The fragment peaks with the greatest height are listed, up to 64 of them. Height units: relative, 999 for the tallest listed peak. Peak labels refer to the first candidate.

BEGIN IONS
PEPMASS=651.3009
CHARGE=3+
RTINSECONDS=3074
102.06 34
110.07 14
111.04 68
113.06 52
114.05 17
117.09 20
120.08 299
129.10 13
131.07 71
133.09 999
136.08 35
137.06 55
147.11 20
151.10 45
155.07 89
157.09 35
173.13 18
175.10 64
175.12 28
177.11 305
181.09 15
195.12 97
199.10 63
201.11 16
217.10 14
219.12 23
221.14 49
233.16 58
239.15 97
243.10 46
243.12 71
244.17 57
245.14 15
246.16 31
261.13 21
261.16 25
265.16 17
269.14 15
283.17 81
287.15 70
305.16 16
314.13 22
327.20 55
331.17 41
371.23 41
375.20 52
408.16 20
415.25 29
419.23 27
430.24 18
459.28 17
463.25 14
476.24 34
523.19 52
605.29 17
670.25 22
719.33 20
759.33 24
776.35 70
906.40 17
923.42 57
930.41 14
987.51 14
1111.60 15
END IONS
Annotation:
* 175.12 = y_1
* 246.16 = y_2
* 375.20 = y_3
* 476.24 = y_4
* 605.29 = y_5
* 719.33 = y_6
* 776.35 = y_7
* 923.42 = y_8
* 261.16 = b_2
* 930.41 = b_7
* 759.33 = y_7-NH3
* 906.40 = y_8-NH3
* 233.16 = a_2
* 408.16 = int(PYM(ox))
* 523.19 = int(PYM(ox)D)
* 670.25 = int(PYM(ox)DF)
* 102.06 = immonium E
* 120.08 = immonium F
* 136.08 = immonium Y
Plausible peptides:
1) FLPYM(ox)DFVFGNETEAR - high
Modified residues: oxidation on M5
Explained intensity: 23%
Bond coverage: 10 of 15

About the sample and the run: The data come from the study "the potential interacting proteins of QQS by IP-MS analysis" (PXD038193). Material from Arabidopsis thaliana was analysed. Experimental condition: material: anthers; time: flower stage 12-15; genotype: wild type; extract: anti-FLAG immunoprecipitation. Digestion was done with trypsin. Instrument = LTQ; fragmentation = HCD.